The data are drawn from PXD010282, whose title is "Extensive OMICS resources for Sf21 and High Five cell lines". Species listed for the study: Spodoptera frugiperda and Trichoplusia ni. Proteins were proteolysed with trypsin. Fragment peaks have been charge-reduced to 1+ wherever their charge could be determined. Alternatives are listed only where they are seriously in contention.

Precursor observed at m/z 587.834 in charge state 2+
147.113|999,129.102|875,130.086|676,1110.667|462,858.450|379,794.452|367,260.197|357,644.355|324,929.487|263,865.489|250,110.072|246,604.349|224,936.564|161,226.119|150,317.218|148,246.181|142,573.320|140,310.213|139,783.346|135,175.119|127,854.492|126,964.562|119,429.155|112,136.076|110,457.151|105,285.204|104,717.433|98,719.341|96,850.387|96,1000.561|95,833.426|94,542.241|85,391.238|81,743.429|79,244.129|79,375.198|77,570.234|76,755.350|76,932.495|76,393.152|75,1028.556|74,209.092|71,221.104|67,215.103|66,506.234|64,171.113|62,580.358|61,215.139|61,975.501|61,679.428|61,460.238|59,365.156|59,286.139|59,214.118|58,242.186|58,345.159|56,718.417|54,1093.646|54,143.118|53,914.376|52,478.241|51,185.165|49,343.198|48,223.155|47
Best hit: RGVM[+15.9949]LAVDAVK [low, 50%]; alternatively RGVM[+15.9949]IAVDAVK [low, 50%]
I/L variants: identical fragment masses.
Identified fragments under the best match: y1+ 147.113 | y2+ 246.181 | y3+ 317.218 | b4+ 460.238 | b5+ 573.320 | b6+ 644.355 | b7+ 743.429 | b8+ 858.450 | b9+ 929.487 | b10+ 1028.556 | y1-H2O+ 129.102 | y1-NH3+ 130.086 | b6-CH4SO+ 580.358 | b7-CH4SO+ 679.428 | b8-CH4SO+ 794.452 | b9-CH4SO+ 865.489 | b10-CH4SO+ 964.562 | a3+ 285.204 | a10+ 1000.561 | internal-AVD 286.139